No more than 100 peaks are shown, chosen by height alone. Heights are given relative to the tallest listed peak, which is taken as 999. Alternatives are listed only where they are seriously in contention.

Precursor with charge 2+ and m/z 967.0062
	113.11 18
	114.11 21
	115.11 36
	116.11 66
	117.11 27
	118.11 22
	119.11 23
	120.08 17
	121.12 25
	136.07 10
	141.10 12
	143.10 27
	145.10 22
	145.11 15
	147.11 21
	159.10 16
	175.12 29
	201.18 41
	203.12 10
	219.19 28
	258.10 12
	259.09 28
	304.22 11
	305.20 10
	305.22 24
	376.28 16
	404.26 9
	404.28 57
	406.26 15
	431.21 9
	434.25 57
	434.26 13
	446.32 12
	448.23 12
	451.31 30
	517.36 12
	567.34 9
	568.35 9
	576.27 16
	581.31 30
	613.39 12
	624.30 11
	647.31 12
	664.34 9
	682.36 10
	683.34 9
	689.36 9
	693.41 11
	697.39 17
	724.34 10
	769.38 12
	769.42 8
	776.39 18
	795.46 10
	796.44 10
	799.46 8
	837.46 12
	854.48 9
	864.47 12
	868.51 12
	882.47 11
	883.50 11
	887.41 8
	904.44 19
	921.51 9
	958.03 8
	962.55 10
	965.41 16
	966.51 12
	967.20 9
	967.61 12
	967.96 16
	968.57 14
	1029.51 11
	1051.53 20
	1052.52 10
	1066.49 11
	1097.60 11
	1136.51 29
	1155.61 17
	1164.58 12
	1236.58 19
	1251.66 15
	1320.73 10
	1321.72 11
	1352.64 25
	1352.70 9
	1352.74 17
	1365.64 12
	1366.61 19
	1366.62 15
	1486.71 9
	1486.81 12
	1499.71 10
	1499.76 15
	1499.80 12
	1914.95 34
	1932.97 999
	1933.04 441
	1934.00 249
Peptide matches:
  [iTRAQ8plex]-EFTSLFQSLQSWR (confidence 90%)
Modifications: an iTRAQ 8-plex tag on the N-terminus; Formula: C82[13C]7H133N22[15N]O25; Intensity explained: 16%; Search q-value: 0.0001; Neutral mass: 1931.998 Da
Ion assignments: 175.12 -> y1 +R, 448.23 -> y3 +SW, 689.36 -> y5 +LQ, 776.39 -> y6 +S, 904.44 -> y7 +Q, 1051.53 -> y8 +F, 1251.66 -> y10 +SL, 1352.70 -> y11 +T, 1499.76 -> y12 +F, 434.25 -> b1 +[iTRAQ8plex]-E, 581.31 -> b2 +F, 682.36 -> b3 +T, 882.47 -> b5 +SL, 864.47 -> b5-H2O, 406.26 -> a1, 113.11 -> reporter ion, 114.11 -> reporter ion, 115.11 -> reporter ion, 116.11 -> reporter ion, 117.11 -> reporter ion, 118.11 -> reporter ion, 119.11 -> reporter ion, 121.12 -> reporter ion

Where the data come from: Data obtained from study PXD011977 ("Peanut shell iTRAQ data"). Origin (species): Arachis hypogaea. Sample details: run type: fraction series; material: shell; extract: high-pH reversed-phase peptide fraction; itraq channels: mixed treatment conditions. The proteins underwent trypsin digestion. Spectra from TripleTOF 5600.